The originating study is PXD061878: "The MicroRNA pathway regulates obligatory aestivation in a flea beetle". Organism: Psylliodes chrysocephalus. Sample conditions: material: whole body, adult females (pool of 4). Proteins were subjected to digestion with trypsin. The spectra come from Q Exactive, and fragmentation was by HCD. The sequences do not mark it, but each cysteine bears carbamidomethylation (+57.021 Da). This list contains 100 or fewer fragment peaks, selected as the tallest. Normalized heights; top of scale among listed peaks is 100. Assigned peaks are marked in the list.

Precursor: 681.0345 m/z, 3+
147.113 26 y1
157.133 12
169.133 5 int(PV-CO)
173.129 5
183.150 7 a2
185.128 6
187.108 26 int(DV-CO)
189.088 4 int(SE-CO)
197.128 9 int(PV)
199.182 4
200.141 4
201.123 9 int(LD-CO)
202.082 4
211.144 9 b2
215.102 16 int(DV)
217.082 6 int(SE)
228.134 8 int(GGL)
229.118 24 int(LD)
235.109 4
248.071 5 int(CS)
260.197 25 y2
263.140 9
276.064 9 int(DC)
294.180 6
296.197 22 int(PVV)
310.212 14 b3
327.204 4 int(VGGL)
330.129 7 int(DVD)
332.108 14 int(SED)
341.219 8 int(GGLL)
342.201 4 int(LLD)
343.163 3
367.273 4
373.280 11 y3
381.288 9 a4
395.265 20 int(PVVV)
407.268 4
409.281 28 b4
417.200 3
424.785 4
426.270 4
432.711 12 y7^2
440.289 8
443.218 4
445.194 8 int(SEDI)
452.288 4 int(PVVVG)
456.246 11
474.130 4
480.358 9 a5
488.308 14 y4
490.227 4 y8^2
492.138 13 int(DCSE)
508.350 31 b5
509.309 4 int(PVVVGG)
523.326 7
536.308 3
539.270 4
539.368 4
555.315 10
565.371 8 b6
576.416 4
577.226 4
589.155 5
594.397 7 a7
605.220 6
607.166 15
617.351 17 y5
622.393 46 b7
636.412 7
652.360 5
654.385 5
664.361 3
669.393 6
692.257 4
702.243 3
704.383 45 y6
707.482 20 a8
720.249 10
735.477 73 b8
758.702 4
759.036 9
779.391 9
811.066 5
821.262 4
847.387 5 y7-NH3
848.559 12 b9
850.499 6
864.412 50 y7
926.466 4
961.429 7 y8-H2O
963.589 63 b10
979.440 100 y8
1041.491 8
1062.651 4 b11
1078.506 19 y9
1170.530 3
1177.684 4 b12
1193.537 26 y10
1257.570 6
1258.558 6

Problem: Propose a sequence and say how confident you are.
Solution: LPVVVGGLLDVDCSEDIIK
Reliability: 0.99
Could also be: -

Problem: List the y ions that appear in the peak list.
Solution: y1, y2, y3, y4, y5, y6, y7, y8, y9 and y10.

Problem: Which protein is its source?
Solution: Clathrin heavy chain (PSYICH_LOCUS11920, A0A9P0GDL2), residues 819 to 837.